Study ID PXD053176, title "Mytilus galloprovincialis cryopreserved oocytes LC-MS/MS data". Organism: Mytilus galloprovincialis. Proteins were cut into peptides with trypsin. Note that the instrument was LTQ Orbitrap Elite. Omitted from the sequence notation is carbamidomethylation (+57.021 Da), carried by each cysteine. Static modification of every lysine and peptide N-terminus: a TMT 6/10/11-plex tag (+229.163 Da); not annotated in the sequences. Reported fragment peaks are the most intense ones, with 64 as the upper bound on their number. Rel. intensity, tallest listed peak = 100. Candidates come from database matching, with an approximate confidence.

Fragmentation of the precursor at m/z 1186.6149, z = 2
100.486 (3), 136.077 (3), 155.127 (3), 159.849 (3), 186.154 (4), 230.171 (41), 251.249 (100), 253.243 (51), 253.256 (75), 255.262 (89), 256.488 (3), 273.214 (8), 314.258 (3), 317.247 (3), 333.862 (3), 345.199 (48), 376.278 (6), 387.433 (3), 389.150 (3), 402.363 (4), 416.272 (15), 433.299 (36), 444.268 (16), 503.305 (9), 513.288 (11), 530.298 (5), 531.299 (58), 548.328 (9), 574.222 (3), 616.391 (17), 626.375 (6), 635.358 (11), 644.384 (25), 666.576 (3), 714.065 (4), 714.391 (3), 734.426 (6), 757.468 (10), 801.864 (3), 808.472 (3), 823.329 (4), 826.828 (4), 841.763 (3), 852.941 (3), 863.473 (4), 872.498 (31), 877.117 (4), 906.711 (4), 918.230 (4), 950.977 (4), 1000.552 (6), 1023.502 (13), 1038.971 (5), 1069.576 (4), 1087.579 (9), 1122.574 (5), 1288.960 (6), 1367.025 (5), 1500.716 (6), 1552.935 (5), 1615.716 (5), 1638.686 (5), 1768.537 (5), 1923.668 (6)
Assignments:
376.278 y1 +K
433.299 y2 +G
548.328 y3 +D
635.358 y4 +S
734.426 y5 +V
863.473 y6 +E
1023.502 y7 +C
1122.574 y8 +V
1500.716 y12
345.199 b1 +D
444.268 b2 +V
531.299 b3 +S
644.384 b4 +I
757.468 b5 +I
872.498 b6 +D
1000.552 b8 +AG
1087.579 b9 +S
513.288 b3-H2O
626.375 b4-H2O
1069.576 b9-H2O
416.272 a2
503.305 a3
616.391 a4
389.150 int VCE
136.077 imm Y
230.171 cleaved tag
Sequence: DVSIIDAGSYVCEVSDGK
Estimated probability: 90%
Competing matches: n/a
Calculated monoisotopic mass: 2371.1983 Da
Matched intensity: 47%
Backbone bonds with an ion: 16 of 17